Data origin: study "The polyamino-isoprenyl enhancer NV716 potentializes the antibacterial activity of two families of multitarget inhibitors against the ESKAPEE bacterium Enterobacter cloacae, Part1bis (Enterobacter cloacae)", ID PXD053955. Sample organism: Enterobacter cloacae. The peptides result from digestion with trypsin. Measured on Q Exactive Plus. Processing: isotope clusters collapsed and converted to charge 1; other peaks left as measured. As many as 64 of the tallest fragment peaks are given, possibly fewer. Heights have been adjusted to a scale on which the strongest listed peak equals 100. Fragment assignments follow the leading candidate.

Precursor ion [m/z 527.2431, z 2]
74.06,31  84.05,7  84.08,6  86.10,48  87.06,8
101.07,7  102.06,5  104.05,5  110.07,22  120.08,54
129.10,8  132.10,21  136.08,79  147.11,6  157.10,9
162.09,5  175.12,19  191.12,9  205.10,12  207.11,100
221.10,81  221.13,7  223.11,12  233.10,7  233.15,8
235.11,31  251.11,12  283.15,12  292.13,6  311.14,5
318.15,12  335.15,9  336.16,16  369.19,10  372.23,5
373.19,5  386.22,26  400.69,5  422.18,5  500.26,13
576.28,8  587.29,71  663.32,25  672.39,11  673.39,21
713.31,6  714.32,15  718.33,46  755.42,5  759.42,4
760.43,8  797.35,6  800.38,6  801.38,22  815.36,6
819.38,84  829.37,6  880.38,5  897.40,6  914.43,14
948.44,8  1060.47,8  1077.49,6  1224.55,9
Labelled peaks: {"175.12": "y1 +R", "386.22": "y3 +PN", "500.26": "y4 +N", "587.29": "y5 +S", "718.33": "y6 +M", "819.38": "y7 +T", "235.11": "b2 +SF", "336.16": "b3 +T", "369.19": "y3-NH3", "801.38": "y7-H2O", "948.44": "y8-H2O", "318.15": "b3-H2O", "207.11": "a2", "205.10": "internal TM-CO", "233.10": "internal TM", "74.06": "imm T", "87.06": "imm N", "104.05": "imm M", "120.08": "imm F"}
Match: SFTMSNPNR - confident
Modified residues: none
Formula: C43H68N14O15S
Mass error: +0.7 ppm
Intensity explained: 50%
Precursor neutral mass: 1052.472 Da